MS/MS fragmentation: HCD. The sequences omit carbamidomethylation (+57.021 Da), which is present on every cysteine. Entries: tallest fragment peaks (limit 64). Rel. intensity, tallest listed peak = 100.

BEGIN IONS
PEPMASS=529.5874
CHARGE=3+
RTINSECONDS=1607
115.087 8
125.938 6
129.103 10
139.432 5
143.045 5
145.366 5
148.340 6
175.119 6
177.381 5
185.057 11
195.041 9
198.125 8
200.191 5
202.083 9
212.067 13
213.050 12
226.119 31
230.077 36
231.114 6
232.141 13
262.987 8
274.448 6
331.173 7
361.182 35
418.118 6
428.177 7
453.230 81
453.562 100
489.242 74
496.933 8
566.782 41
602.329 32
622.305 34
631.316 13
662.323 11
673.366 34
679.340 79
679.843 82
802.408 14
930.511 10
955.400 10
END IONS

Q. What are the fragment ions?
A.
| m/z | ion |
|---|---|
| 175.119 | y1 +R |
| 232.141 | y2 +G |
| 361.182 | y3 +E |
| 489.242 | y4 +Q |
| 602.329 | y5 +L |
| 673.366 | y6 +A |
| 802.408 | y7 +E |
| 930.511 | y8 +K |
| 566.782 | y10++ +SD |
| 679.340 | y12++ +PQ |
| 453.230 | y12+++ |
| 230.077 | b2 +DN |
| 622.305 | y11-NH3++ |
| 212.067 | b2-H2O |
| 213.050 | b2-NH3 |
| 202.083 | a2 |
| 198.125 | int PQ-CO |
| 226.119 | int PQ |
| 428.177 | int PQSD |
| 453.562 | y12+++ isotope |
| 679.843 | y12++ isotope |

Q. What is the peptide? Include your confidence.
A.
1) DNPQSDKEALQEGR (0.99)